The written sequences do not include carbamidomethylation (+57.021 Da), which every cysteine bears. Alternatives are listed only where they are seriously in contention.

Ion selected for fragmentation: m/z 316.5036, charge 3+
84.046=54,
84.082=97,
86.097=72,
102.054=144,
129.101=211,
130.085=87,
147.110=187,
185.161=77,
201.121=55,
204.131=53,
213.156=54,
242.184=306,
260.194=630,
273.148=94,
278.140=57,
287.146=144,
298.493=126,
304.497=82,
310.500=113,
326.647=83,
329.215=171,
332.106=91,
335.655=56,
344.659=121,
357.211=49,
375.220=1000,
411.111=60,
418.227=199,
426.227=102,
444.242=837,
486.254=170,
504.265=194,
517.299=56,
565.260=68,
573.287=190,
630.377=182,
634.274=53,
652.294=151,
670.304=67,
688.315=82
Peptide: KLSDEDIK 99%
PTMs: none
Molecular formula: C40H70N10O16
Mass error: -8.6 ppm
Matched intensity: 78%
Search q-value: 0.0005
Taxon: Helicobacter pylori
Identified fragments:
Imm-L/I: 86.097
Imm-E: 102.054
y1-H2O: 129.101
y1-NH3: 130.085
y1: 147.110
LS internal: 201.121
b2: 242.184
y2: 260.194
b5-H2O++: 278.140
b5++: 287.146
precursor-H2O+++: 310.500
b3: 329.215
SDE internal: 332.106
b6-H2O++: 335.655
b6++: 344.659
y3-H2O: 357.211
y3: 375.220
b4-H2O: 426.227
b4: 444.242
y4-H2O: 486.254
y4: 504.265
b5: 573.287
b6-H2O: 670.304
b6: 688.315

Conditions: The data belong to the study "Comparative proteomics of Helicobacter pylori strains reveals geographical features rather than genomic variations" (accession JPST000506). Recorded for this sample: organism: Helicobacter pylori. Proteins were digested with trypsin.